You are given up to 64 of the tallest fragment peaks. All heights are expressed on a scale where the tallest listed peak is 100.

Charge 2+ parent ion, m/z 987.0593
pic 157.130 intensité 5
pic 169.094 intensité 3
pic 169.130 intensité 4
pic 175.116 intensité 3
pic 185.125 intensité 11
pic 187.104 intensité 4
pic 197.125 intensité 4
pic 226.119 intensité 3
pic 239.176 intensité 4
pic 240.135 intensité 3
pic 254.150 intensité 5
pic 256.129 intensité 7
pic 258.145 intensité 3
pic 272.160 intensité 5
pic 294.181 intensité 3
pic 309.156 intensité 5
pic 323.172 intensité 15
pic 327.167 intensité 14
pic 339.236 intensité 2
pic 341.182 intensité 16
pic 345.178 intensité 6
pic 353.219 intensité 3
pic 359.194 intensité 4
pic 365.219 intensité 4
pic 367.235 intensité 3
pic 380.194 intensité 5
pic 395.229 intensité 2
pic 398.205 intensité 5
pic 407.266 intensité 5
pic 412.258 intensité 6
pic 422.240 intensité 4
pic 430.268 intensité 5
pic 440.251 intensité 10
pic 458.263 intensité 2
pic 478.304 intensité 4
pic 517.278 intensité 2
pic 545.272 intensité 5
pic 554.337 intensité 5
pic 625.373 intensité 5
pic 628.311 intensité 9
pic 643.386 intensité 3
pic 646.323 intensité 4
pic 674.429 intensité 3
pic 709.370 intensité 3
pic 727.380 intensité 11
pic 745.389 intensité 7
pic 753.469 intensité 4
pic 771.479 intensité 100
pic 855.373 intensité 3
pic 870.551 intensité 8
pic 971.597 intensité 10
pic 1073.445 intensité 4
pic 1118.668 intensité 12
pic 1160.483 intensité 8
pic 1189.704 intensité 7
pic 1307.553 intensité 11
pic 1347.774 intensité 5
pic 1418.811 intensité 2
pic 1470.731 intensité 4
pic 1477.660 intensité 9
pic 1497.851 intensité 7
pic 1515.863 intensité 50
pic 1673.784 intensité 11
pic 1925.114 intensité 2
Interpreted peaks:
* 226.119 = PAG internal
* 254.150 = b3-H2O
* 272.160 = b3
* 294.181 = VPP internal
* 327.167 = PAGT internal
* 341.182 = b4-H2O
* 359.194 = b4
* 365.219 = y3
* 395.229 = TVPP internal
* 398.205 = PAGTA internal
* 407.266 = PPVL internal
* 430.268 = a5
* 440.251 = b5-H2O
* 458.263 = b5
* 478.304 = y4
* 545.272 = PAGTAF internal
* 554.337 = PPVLF internal
* 625.373 = PPVLFA internal
* 674.429 = y6
* 771.479 = y7
* 870.551 = y8
* 971.597 = y9
* 1118.668 = y10
* 1189.704 = y11
* 1347.774 = y13
* 1418.811 = y14
* 1497.851 = y15-H2O
* 1515.863 = y15
Best hit: ALSSVPAGTAFTVPPVLFAK
Est. probability: 0.99
Elemental formula: C94H149N21O25
Precursor error: +0.4 ppm
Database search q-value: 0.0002
Protein: Methionine--tRNA ligase (metG, A0ABY3Z3T8)
Position in protein: 533-552
Species: Streptomyces rimosus
Stretches of unproven order: A1-S3, G8-T9, P15-V16, F18-K20

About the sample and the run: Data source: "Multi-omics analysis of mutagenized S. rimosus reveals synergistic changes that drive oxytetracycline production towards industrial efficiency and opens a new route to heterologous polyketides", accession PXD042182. The sample analysed here came from Streptomyces rimosus subsp. rimosus. The sample: material: cells. The digesting enzyme was trypsin. The experiment used Q Exactive HF as its mass spectrometer. These are deconvoluted peaks, so an ion of higher charge, the precursor included, can appear at its 1+ m/z.